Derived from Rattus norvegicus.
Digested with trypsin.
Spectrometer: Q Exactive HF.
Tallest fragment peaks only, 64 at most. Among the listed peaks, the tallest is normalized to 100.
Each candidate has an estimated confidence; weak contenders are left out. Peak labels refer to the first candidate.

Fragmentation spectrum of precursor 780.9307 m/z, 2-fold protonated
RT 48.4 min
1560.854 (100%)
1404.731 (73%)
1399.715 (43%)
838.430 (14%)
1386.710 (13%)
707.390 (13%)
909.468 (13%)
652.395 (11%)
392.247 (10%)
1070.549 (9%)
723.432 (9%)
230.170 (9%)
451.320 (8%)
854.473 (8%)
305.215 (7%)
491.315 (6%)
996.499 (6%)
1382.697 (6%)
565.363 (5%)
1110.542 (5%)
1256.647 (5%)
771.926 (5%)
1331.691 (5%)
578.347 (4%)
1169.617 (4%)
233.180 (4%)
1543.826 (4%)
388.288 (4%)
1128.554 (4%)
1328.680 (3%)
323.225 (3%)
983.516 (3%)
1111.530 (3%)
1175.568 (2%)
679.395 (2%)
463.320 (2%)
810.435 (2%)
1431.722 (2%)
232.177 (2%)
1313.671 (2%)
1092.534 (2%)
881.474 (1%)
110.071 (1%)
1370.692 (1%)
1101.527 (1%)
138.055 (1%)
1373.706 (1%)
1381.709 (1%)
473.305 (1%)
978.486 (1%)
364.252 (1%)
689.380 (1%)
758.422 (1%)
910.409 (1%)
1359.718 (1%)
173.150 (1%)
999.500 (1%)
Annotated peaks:
- y1, 451.320
- y2, 565.363
- y3, 652.395
- y4, 723.432
- y5, 854.473
- y6, 983.516
- y7, 1070.549
- y8, 1169.617
- b1, 392.247
- b2, 491.315
- b3, 578.347
- b4, 707.390
- b5, 838.430
- b6, 909.468
- b7, 996.499
- b8, 1110.542
- b2-H2O, 473.305
- b4-H2O, 689.380
- b7-H2O, 978.486
- b8-H2O, 1092.534
- a1, 364.252
- a2, 463.320
- a4, 679.395
- a5, 810.435
- a6, 881.474
- precursor-H2O^2, 771.926
- precursor, 1560.854
- cleaved tag, 305.215
First choice: (tmtpro)-SVSEMASNK(tmtpro)
Reliability: 99%
Formula: C53[13C]14H115N13[15N]4O22S
Theoretical neutral mass: 1559.8474 Da
Matched intensity: 56%
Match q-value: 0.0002
Observed mass: 1559.847 Da
Order not shown by the fragments: none